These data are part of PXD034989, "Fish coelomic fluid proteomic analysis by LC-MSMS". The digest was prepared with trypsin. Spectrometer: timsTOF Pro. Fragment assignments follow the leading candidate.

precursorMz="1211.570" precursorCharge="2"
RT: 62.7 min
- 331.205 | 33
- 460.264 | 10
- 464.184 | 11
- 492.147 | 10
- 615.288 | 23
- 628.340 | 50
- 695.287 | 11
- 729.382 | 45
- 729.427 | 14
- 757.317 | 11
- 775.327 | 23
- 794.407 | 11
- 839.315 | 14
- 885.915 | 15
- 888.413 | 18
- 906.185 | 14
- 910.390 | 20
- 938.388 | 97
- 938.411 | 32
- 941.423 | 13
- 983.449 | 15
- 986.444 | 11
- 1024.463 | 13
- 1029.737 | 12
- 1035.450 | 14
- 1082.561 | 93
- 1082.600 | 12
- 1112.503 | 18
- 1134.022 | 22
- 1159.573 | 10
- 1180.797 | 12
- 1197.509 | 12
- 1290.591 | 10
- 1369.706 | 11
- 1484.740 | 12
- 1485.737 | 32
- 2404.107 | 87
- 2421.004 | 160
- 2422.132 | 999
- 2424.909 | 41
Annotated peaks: y3 +VGR = 331.205, y6 +PAE = 628.340, y7 +T = 729.382, y10 +PQQ = 1082.561, y14 = 1484.740, b6 = 615.288, b7 +C[+57.0215] = 775.327, b8 +Y = 938.388, b9 +P = 1035.450, y13-H2O = 1369.706, y18-H2O²⁺ = 1024.463, b7-H2O = 757.317, a8 = 910.390, precursor = 2422.132
Peptide call: GVVTEEC[+57.0215]YPFSAPQQTPAEVGR - 90%
Monoisotopic mass: 2421.1271 Da; Matched intensity: 70%; Bonds covered: 8 of 21; Observed mass: 2421.125 Da; Residues the ladder does not order: G1-E6, F10-A12, P13-Q15, P17-E19, V20-R22